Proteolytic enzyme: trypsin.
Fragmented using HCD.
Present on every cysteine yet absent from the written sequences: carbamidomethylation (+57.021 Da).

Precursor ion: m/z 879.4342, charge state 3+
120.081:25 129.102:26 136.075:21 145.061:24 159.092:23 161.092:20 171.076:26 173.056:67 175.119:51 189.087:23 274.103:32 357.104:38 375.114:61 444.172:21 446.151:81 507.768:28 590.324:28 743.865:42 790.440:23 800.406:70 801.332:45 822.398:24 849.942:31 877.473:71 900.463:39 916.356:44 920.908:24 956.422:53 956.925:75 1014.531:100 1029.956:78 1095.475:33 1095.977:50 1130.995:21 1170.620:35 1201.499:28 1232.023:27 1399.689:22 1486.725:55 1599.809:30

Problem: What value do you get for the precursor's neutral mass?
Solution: 2635.281 Da. Working: subtract the proton mass 1.00728 from the m/z, then multiply by 3.

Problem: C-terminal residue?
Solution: Arginine, written R.

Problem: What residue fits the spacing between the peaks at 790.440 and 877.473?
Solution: Between the peaks lies a gap of 87.033, matching serine (S), for which the residue mass is 87.032.

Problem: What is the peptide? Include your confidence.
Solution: {"STDGTFDLTVLSNDGVHSTVTSNIR": "almost certain"}

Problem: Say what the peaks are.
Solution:
y1	175.119
y5	590.324
y7	790.440
y8	877.473
y9	1014.531
y9^2+	507.768
y11	1170.620
y13	1399.689
y14	1486.725
y14^2+	743.865
y15	1599.809
y15^2+	800.406
y16^2+	849.942
y17^2+	900.463
b2	189.087
b2-H2O	171.076
b5-H2O	444.172
a2	161.092
DG-CO internal	145.061
DG internal	173.056
TDG internal	274.103
F immonium	120.081

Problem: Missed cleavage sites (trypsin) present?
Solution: Zero.

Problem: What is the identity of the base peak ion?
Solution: Peak m/z 1014.531 -> y9: the last 9 residues (HSTVTSNIR), charge 1+.

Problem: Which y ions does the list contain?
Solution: y1, y5, y7, y8, y9, y11, y13, y14, y15, y16 and y17.